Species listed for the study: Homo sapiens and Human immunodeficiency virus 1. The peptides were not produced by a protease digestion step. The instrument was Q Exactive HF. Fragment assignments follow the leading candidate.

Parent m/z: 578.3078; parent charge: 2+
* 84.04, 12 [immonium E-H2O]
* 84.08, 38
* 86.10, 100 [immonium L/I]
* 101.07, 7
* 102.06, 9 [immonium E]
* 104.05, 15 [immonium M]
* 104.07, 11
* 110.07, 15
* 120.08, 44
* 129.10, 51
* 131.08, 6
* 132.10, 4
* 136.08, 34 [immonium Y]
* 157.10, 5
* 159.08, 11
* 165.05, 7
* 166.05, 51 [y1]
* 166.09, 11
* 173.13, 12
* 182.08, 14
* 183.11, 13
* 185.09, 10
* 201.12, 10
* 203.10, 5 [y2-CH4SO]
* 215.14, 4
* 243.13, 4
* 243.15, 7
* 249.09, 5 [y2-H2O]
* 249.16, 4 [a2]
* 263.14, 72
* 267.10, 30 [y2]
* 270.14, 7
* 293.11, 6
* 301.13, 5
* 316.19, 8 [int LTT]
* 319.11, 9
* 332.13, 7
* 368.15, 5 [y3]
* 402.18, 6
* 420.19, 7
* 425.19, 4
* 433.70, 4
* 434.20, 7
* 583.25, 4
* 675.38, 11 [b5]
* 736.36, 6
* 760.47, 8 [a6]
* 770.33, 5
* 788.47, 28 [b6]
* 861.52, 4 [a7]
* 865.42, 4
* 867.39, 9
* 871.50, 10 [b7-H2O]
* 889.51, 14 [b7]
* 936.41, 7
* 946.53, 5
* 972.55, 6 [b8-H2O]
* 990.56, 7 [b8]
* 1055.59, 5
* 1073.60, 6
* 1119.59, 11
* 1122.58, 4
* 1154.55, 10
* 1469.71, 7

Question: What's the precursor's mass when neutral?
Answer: 1154.601 Da, found by subtracting 1.00728 from the m/z and multiplying the difference by 2.

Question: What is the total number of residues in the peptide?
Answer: 9 residues.

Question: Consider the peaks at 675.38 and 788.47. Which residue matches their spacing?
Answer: The gap amounts to 113.09; the matching residue is leucine or isoleucine (L/I) at residue mass 113.08.

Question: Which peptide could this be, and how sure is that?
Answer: YLRELLTTM[+15.9949], almost certain, 99%

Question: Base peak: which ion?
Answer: For m/z 86.10, the assignment is immonium L/I: the immonium ion of leucine or isoleucine.

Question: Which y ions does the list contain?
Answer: y1, y2 and y3.